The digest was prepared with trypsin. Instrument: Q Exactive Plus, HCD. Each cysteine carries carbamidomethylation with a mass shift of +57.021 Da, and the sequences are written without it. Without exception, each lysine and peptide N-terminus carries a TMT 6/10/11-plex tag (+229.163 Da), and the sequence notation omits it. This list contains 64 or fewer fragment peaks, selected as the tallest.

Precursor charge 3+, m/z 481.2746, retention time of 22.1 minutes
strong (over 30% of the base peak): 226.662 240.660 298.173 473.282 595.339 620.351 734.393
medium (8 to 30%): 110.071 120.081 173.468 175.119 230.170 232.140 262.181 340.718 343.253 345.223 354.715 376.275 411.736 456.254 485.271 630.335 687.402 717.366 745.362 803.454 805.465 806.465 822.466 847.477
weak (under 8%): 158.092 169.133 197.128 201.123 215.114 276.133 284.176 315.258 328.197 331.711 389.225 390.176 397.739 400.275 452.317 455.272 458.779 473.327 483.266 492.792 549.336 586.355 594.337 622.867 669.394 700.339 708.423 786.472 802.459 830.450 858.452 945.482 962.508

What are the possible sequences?
LHDLNFQIGR
Est. probability: 99%
Other candidates: n/a

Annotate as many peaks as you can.
mz,ion
175.119,y(1)
232.140,y(2)
345.223,y(3)
473.282,y(4)
620.351,y(5)
734.393,y(6)
847.477,y(7)
962.508,y(8)
343.253,b(1)
240.660,b(2)^2
595.339,b(3)
298.173,b(3)^2
708.423,b(4)
354.715,b(4)^2
822.466,b(5)
411.736,b(5)^2
485.271,b(6)^2
158.092,y(1)-17
215.114,y(2)-17
328.197,y(3)-17
455.272,y(4)-18
456.254,y(4)-17
717.366,y(6)-17
830.450,y(7)-17
945.482,y(8)-17
315.258,a(1)
452.317,a(2)
276.133,int(FQ)
390.176,int(NFQ)
110.071,immonium H
120.081,immonium F
230.170,intact tag

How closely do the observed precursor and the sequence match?
From the calculated m/z, 481.2753, an error of -1.4 ppm follows.

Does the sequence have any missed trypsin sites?
Missed sites: 0.

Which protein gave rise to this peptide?
ATP-binding cassette transporter protein YOR1-like protein (CTHT_0062200, G0SE28, Chaetomium thermophilum), residues 589 to 598.